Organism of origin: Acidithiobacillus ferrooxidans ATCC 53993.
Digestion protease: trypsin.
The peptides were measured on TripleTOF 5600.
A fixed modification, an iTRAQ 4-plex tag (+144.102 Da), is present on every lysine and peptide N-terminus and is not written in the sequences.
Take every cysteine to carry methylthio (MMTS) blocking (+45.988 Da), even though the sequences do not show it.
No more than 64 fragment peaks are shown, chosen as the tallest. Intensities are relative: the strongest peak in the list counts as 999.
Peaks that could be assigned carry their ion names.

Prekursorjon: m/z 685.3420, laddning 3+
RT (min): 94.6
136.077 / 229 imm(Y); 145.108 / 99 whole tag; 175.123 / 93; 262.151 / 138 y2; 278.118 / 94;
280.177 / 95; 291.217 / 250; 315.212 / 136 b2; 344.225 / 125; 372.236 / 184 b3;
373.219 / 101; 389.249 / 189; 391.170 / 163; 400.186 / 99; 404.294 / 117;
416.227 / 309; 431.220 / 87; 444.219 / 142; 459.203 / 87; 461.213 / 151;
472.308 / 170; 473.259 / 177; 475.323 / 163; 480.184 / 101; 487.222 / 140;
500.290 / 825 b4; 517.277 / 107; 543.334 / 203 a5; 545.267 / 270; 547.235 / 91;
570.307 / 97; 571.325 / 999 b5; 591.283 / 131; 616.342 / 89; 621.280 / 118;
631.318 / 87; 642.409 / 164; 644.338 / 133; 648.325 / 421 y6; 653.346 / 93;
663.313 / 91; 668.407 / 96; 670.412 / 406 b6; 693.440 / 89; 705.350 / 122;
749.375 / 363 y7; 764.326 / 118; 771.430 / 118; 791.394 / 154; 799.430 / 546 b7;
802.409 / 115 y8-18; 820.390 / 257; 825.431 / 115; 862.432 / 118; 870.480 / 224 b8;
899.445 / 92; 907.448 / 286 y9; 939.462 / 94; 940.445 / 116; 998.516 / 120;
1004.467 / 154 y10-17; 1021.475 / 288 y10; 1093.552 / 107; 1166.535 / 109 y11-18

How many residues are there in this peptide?
Its length is 19 residues.

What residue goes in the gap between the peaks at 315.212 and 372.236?
Delta = 57.024; match: glycine (G) (residue mass 57.021).

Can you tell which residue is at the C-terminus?
It is arginine (R).

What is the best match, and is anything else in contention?
GLGQAVEAYNSATGSLESR (confident)

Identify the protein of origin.
DNA recombination protein RmuC (DN052_12500, A0A2W1K0X0), residues 443 to 461.

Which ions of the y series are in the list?
y2, y6, y7, y9 and y10.